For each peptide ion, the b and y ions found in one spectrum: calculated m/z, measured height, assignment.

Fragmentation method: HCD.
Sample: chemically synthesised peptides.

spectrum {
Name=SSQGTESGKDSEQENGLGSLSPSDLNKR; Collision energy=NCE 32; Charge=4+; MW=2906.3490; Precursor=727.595
m/z	rel. int.	assignment
175.071	14	b2
175.119	9	y1
265.674	2	y4++
303.130	3	b3
303.214	1	y2
360.151	6	b4
366.704	2	y6++
415.230	44	y7++
417.257	4	y3
458.746	27	y8++
461.199	2	b5
515.288	7	y9++
530.341	14	y4
558.804	8	y10++
587.315	31	y11++
590.242	2	b6
597.249	2	b12++
643.857	6	y12++
645.368	6	y5
661.279	3	b13++
672.367	13	y13++
725.361	2	y20+++
729.389	12	y14++
732.400	14	y6
744.368	2	y21+++
773.379	6	y22+++
793.910	8	y15++
811.332	5	b16++
816.393	3	y23+++
829.453	100	y7
850.076	2	y24+++
862.390	3	b9
869.083	11	y25+++
916.485	59	y8
965.977	3	y18++
977.417	1	b10
1023.490	3	y19++
1029.569	12	y9
1116.601	9	y10
1159.565	3	y22++
1173.622	25	y11
1193.492	3	b12
1343.728	1	y13
}

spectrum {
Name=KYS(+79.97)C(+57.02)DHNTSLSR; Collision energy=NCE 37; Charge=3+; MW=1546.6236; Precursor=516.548
m/z	rel. int.	assignment
175.119	33	y1
262.151	22	y2
282.161	1	y5++
292.166	25	b2
375.235	28	y3
407.712	23	y7++
436.144	8	b6++
462.267	70	y4
465.225	7	y8++
493.165	4	b7++
543.689	1	b8++
563.315	99	y5
628.740	2	y10++
677.358	100	y6
734.221	7	b5
814.417	15	y7
871.280	2	b6
929.444	9	y8
1089.474	2	y9
}

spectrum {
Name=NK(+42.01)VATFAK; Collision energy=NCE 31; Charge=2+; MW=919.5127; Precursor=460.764
m/z	rel. int.	assignment
147.113	17	y1
218.150	23	y2
285.156	71	b2
365.218	23	y3
384.224	13	b3
403.742	9	y7++
466.266	24	y4
537.303	66	y5
636.372	100	y6
806.477	8	y7
}

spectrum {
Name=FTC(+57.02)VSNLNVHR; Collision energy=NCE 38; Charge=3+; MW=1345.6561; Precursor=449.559
m/z	rel. int.	assignment
156.593	2	y2++
175.119	97	y1
206.127	3	y3++
249.123	11	b2
312.178	43	y2
319.690	4	y5++
409.154	7	b3
411.246	36	y3
420.228	8	y7++
525.289	74	y4
638.373	29	y5
752.416	24	y6
839.448	100	y7
938.517	27	y8
}